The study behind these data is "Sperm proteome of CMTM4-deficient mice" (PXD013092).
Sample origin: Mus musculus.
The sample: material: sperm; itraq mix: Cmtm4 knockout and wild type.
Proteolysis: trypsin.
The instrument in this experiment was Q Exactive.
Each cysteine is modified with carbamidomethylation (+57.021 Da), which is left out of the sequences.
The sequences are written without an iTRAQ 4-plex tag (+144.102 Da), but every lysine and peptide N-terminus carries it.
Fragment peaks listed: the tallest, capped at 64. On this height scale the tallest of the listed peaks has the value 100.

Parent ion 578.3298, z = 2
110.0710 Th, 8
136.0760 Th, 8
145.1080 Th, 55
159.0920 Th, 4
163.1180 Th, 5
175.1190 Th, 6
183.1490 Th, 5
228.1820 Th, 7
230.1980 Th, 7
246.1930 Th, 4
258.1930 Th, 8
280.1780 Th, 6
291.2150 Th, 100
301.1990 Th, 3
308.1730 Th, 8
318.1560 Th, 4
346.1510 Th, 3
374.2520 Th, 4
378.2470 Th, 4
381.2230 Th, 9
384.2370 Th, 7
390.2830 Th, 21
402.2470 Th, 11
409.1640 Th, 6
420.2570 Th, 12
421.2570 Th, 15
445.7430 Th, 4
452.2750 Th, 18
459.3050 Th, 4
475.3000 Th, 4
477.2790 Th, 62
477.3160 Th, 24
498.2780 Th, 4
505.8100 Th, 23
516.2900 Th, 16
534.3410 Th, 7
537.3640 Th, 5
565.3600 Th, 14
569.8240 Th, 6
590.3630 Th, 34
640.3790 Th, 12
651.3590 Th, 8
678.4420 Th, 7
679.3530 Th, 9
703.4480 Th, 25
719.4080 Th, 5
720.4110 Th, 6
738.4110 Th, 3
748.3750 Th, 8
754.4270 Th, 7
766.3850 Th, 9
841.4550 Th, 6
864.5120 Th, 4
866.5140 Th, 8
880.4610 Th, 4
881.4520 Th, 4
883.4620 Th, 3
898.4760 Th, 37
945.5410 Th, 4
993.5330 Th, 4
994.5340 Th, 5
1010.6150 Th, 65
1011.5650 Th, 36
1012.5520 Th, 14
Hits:
1) IGSNYSVK (confidence 0.90)
Mods: only the fixed ones; Molecular formula: C46[13C]6H86N12[15N]2O15; Mass error: -7.7 ppm; Matched intensity: 45%; Bond coverage: 7 of 7; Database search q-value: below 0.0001; Protein: Sulfide:quinone oxidoreductase, mitochondrial (Sqor, Q9R112); Position in protein: 166-173; Protein's organism: Mus musculus; Residues whose order the peaks leave open: none
Annotation: 136.08 = imm(Y), 145.11 = whole tag, 230.20 = a(1), 258.19 = b(1), 291.22 = y(1), 374.25 = a(3), 384.24 = b(3)-H2O, 390.28 = y(2), 402.25 = b(3), 459.31 = y(3)-H2O, 477.32 = y(3), 498.28 = b(4)-H2O, 516.29 = b(4), 569.82 = precursor-NH3(2+), 640.38 = y(4), 651.36 = a(5), 679.35 = b(5), 748.38 = b(6)-H2O, 754.43 = y(5), 766.39 = b(6), 841.46 = y(6), 880.46 = y(7)-H2O, 881.45 = y(7)-NH3, 898.48 = y(7)